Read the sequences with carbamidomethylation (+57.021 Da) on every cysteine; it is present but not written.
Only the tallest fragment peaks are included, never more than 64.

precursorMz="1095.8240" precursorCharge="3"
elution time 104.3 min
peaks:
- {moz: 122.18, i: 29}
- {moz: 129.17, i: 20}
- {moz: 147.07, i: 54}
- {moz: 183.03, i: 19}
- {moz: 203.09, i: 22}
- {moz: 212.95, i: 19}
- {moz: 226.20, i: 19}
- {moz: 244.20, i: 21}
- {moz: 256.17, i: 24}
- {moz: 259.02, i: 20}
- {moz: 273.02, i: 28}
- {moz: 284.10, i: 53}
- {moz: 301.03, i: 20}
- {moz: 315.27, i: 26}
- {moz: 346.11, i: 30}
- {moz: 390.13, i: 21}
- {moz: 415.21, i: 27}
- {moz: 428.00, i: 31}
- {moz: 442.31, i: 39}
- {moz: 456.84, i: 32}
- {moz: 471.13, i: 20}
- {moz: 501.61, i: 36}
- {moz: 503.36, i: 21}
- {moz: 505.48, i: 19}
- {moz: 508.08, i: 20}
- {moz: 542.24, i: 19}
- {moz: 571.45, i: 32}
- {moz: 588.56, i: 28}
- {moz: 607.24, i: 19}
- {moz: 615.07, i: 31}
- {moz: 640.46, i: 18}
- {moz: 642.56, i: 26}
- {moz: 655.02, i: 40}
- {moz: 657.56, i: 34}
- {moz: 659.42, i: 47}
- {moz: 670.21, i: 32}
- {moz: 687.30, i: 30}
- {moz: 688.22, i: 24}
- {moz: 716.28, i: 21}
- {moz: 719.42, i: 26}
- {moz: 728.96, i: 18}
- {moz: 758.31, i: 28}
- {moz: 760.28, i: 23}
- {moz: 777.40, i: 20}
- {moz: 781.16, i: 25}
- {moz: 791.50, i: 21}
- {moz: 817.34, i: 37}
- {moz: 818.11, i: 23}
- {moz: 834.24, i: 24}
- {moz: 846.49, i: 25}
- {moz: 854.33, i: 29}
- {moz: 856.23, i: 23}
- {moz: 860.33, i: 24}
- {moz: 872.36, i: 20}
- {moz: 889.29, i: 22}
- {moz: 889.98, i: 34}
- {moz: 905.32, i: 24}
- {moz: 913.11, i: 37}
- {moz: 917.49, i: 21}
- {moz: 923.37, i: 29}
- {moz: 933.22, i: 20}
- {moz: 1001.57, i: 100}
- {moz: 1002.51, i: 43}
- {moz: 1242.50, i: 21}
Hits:
1) DAPWTSN(+0.98)SSEKAPDMSSSEEFPSFGAQVAPK (low, 60%)
2) DAPWTSNSSEKAPDMSSSEEFPSFGAQVAPK at M+1 (very low, 10%)
A deamidated peptide is hard to tell from a heavier isotope of the unmodified one.
Observed mass: 3284.450 Da
Fragment assignments for the leading candidate:
ion	m/z
y10+	1001.57
y1+	147.07
b3+	284.10
y10+ isotope	1002.51
y8+	817.34
y7+	670.21
b5+	571.45
y3+	315.27
y16++	834.24
b8+	860.33
a3+	256.17
y2+	244.20
y1-H2O+	129.17
y5+	542.24
y2-H2O+	226.20

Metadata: Organism: Mus musculus. The proteins were cleaved with trypsin. The instrument was Orbitrap Fusion Lumos, and the fragmentation method was HCD. Fragment m/z values are accurate only to about 0.5.